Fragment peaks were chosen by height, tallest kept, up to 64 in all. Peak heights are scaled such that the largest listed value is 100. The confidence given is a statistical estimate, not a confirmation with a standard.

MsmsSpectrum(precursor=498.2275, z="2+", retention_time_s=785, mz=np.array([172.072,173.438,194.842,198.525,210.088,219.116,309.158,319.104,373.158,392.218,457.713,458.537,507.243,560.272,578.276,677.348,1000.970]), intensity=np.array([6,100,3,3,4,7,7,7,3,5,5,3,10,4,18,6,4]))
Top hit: GNM[+15.9949]VAN[+0.9840]GTSK 98%
Chemical formula: C38H66N12O17S
Theoretical neutral mass: 994.4390 Da
Error: +1.5 ppm
Share of listed intensity explained: 29%
Backbone bonds with an ion: 5 of 9
Protein: Cell wall binding protein cwp2 (cwp2, Q183M5)
Location: 260-269
Measured neutral mass: 994.440 Da
Residues the ladder does not order: G1-N2, G7-K10
Ions assigned: b2 172.07, b3 319.10, y4 392.22, y5 507.24, y6-18 560.27, y6 578.28, y7 677.35

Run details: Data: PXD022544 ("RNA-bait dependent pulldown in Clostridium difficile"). Organism: Clostridioides difficile 630. Recorded for this sample: strain: 630; material: cell lysate; extract: RNA-bait pull-down eluate (streptavidin beads). Peptides were generated by digestion with trypsin. Acquisition: HCD on Orbitrap Fusion.